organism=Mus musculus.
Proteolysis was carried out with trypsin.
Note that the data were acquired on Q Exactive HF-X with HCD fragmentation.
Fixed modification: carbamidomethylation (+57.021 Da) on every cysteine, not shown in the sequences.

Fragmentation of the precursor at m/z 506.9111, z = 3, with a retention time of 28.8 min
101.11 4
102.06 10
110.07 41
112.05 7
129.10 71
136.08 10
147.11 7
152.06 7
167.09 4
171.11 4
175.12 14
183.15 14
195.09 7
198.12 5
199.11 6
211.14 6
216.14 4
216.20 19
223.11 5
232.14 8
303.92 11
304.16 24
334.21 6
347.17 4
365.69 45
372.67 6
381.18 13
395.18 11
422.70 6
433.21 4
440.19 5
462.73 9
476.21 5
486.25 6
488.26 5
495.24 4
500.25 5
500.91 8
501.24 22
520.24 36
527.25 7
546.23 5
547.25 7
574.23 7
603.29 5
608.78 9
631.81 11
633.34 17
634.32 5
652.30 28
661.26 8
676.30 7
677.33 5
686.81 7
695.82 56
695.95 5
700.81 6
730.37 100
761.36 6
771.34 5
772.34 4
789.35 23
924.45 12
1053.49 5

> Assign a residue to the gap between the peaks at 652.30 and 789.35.
A gap of 137.05 fits histidine (H), residue mass 137.06.

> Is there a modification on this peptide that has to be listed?
The answer is no.

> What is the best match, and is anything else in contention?
KSSYEGHPLSEER
P(correct): 99%

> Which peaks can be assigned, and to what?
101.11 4 a1
102.06 10 Imm-E
110.07 41 Imm-H
112.05 7 ?
129.10 71 ?
136.08 10 Imm-Y
147.11 7 ?
152.06 7 ?
167.09 4 internal GH-CO
171.11 4 ?
175.12 14 y1
183.15 14 internal PL-CO
195.09 7 internal GH
198.12 5 b2-H2O
199.11 6 b2-NH3
211.14 6 internal PL
216.14 4 b2
216.20 19 ?
223.11 5 ?
232.14 8 ?
303.92 11 ?
304.16 24 y2
334.21 6 ?
347.17 4 ?
365.69 45 y6^2
372.67 6 ?
381.18 13 ?
395.18 11 b7^2
422.70 6 ?
433.21 4 y3
440.19 5 ?
462.73 9 y8^2
476.21 5 ?
486.25 6 ?
488.26 5 ?
495.24 4 ?
500.25 5 b9^2
500.91 8 precursor-H2O^3
501.24 22 precursor-NH3^3
520.24 36 y4
527.25 7 y9^2
546.23 5 ?
547.25 7 ?
574.23 7 ?
603.29 5 ?
608.78 9 y10^2
631.81 11 ?
633.34 17 ?
634.32 5 ?
652.30 28 b6
661.26 8 ?
676.30 7 ?
677.33 5 ?
686.81 7 y12-H2O^2
695.82 56 y12^2
695.95 5 ?
700.81 6 ?
730.37 100 y6
761.36 6 a7
771.34 5 b7-H2O
772.34 4 b7-NH3
789.35 23 b7
924.45 12 y8
1053.49 5 y9

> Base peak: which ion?
Assignment for m/z 730.37: y6, i.e. the last 6 residues (PLSEER), charge 1+.